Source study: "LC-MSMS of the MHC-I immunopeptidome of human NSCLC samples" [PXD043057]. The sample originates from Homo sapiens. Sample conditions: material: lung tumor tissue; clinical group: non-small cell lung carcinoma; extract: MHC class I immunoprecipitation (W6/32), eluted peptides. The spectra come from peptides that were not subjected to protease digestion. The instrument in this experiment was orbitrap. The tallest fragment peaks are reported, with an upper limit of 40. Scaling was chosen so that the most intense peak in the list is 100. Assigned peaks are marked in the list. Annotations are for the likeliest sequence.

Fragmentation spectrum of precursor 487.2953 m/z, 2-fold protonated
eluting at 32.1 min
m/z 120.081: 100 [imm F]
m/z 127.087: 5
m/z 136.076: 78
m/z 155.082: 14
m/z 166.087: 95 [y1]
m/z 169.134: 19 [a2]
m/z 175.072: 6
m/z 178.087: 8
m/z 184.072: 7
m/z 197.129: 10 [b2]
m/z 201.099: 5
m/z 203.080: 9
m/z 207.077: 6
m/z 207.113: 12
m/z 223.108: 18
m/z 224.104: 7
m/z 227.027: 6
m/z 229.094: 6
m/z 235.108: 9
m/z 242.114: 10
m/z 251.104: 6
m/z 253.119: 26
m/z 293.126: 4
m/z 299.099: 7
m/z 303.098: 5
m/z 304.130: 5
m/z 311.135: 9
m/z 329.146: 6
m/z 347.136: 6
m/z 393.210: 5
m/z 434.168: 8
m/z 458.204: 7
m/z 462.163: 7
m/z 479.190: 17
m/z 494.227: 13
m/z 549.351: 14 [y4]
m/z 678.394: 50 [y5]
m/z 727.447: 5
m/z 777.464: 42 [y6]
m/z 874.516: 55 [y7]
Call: VPVEKRVF, 0.99
Mods: none; Chemical formula: C46H76N12O11; Calculated monoisotopic mass: 972.5757 Da; Mass error: +0.4 ppm; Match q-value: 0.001; Taxon: Homo sapiens